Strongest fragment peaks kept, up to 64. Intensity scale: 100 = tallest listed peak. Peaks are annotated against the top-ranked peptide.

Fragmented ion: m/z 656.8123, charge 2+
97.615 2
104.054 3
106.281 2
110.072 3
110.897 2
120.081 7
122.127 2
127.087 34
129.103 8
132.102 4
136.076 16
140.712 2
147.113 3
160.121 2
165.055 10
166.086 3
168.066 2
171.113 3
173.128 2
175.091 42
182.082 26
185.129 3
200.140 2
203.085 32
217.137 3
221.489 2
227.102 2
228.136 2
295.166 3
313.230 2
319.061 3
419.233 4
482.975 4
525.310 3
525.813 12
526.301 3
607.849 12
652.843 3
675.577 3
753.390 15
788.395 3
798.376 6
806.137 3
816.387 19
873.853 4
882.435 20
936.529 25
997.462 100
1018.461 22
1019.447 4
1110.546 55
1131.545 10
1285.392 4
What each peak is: 182.082 -> y1, 295.166 -> y2, 753.390 -> y6, 882.435 -> y7, 997.462 -> y8, 1110.546 -> y9, 203.085 -> b2, 1018.461 -> b9, 1131.545 -> b10, 175.091 -> a2, 104.054 -> immonium M, 136.076 -> immonium Y
Assignment: AMIDETRNSLY
Est. probability: 0.99
Mods: none
Formula: C55H89N15O20S
Mass error: -2.2 ppm
Explained intensity: 60%
Backbone bonds with an ion: 6 of 10
Source protein: MICOS complex subunit MIC60 (IMMT, Q16891)
Residues: 646-656
Observed mass: 1311.610 Da
Order taken from the database: A1-M2, T6-S9

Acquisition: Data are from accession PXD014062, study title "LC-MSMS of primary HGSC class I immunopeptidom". The sample was taken from Homo sapiens. Experimental condition: material: ovarian tumor tissue; clinical group: high-grade serous ovarian carcinoma; extract: MHC class I immunoprecipitated peptides (W6/32). Protease digestion: not performed. Analysis was carried out on Q Exactive HF.